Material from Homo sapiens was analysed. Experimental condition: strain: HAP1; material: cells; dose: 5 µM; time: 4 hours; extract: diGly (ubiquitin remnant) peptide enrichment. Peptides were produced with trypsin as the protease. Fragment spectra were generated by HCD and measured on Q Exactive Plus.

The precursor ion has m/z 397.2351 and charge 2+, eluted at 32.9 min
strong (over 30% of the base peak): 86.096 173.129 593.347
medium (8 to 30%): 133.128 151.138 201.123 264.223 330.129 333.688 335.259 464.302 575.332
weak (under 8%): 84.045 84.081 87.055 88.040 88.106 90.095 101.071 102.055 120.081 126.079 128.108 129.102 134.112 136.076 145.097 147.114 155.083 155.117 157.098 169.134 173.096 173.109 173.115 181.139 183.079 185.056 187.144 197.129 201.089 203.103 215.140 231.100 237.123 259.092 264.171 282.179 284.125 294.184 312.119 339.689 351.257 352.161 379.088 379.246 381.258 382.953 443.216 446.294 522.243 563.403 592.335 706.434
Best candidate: SLEEALK(+4)
Estimated confidence: very high, 99%
Modifications: a SILAC label on K7; Formula: C34H56[2H]4N8O13; Theoretical neutral mass: 792.4531 Da; Error: +3.2 ppm; Share of listed intensity explained: 77%; Backbone bonds with an ion: 6 of 6; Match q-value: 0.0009; Neutral mass: 792.456 Da; Order not fixed by the main ion series: none
What each peak is: 151.138: y1; 264.223: y2; 335.259: y3; 464.302: y4; 593.347: y5; 706.434: y6; 201.123: b2; 133.128: y1-H2O; 134.112: y1-NH3; 446.294: y4-H2O; 575.332: y5-H2O; 173.129: a2; 183.079: internal EA-H2O; 201.089: internal EA; 231.100: internal EE-CO; 259.092: internal EE; 312.119: internal EEA-H2O; 330.129: internal EEA; 443.216: internal LEEA; 84.045: immonium E-H2O; 86.096: immonium L/I; 102.055: immonium E